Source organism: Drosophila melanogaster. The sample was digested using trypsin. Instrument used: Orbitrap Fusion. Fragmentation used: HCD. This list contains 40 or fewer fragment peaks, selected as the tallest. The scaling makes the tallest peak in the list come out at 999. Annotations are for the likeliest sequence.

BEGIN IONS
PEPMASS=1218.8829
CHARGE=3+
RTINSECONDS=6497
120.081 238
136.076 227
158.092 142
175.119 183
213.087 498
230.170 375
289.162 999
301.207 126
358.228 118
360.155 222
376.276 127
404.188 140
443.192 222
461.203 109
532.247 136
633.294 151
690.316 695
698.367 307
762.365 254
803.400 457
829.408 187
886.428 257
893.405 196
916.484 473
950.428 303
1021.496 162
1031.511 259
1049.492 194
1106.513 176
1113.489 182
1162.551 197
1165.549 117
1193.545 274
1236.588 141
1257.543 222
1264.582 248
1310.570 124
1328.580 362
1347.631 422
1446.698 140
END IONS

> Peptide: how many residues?
33 residues long.

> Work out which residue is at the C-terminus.
It is arginine (R).

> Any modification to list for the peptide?
Yes, the peptide is modified: a TMT 6/10/11-plex tag on the N-terminus and oxidation on M3.

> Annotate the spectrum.
- 120.081: immonium F
- 136.076: immonium Y
- 158.092: y1-NH3
- 175.119: y1
- 213.087: int(PD)
- 230.170: intact tag
- 289.162: y3
- 301.207: b1
- 358.228: b2
- 360.155: int(PDF)
- 404.188: y4
- 461.203: int(PDFT)
- 532.247: y5
- 633.294: y6
- 690.316: y7
- 698.367: b5-CH4SO
- 762.365: b5
- 803.400: y8
- 829.408: b6-CH4SO
- 886.428: b7-CH4SO
- 893.405: b6
- 916.484: y9
- 950.428: b7
- 1031.511: y10
- 1049.492: b8-CH4SO
- 1106.513: b9-CH4SO
- 1113.489: b8
- 1162.551: y11
- 1193.545: b10-CH4SO
- 1257.543: b10
- 1264.582: b11-CH4SO
- 1310.570: b11-H2O
- 1328.580: b11
- 1347.631: y13
- 1446.698: y14

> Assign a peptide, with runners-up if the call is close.
[+229.1629]-AGM[+15.9949]QEMGYGSAPDFTEGSFVGQMDILGTQDGGR
Posterior probability: 98%
Next best: -

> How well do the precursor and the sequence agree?
From the calculated m/z, 1218.8831, an error of -0.2 ppm follows.

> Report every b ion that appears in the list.
b1, b2, b5, b6, b7, b8, b10 and b11.

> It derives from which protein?
GH11762p (Dmel\CG9512, Q9VY05), residues 220 to 252.

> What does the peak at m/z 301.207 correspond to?
m/z 301.207 corresponds to b1, i.e. the first residue (A), charge 1+.